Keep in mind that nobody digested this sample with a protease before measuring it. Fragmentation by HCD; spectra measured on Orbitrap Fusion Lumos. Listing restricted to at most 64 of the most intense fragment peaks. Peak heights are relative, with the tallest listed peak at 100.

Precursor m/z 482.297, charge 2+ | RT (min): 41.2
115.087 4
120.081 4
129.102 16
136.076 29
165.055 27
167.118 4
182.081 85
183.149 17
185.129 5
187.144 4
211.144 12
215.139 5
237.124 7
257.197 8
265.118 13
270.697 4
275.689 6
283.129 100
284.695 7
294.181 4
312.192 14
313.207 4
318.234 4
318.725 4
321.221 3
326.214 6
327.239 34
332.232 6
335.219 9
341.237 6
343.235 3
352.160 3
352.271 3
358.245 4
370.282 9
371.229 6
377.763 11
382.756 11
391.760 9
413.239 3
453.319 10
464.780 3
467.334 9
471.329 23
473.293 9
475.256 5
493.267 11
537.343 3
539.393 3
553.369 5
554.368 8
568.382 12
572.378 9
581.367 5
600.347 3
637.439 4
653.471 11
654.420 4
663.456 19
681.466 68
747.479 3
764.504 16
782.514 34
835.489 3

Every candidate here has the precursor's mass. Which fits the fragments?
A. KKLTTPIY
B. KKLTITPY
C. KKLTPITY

C, KKLTPITY. Number of matched b and y ions: 10 for A, 9 for B and 13 for C.

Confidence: near certain
Marked peaks: 182.081 is y1, 283.129 is y2, 493.267 is y4, 835.489 is y7, 257.197 is b2, 370.282 is b3, 471.329 is b4, 568.382 is b5, 284.695 is b5^2, 681.466 is b6, 341.237 is b6^2, 782.514 is b7, 391.760 is b7^2, 265.118 is y2-18, 475.256 is y4-18, 352.271 is b3-18, 453.319 is b4-18, 275.689 is b5-18^2, 663.456 is b6-18, 332.232 is b6-18^2, 764.504 is b7-18, 382.756 is b7-18^2, 653.471 is a6, 473.293 is precursor-18^2, 183.149 is internal-PI-28, 187.144 is internal-LT-28, 211.144 is internal-PI, 215.139 is internal-LT, 294.181 is internal-LTP-18, 312.192 is internal-LTP, 343.235 is internal-KLT, 413.239 is internal-TPIT, 136.076 is imm Y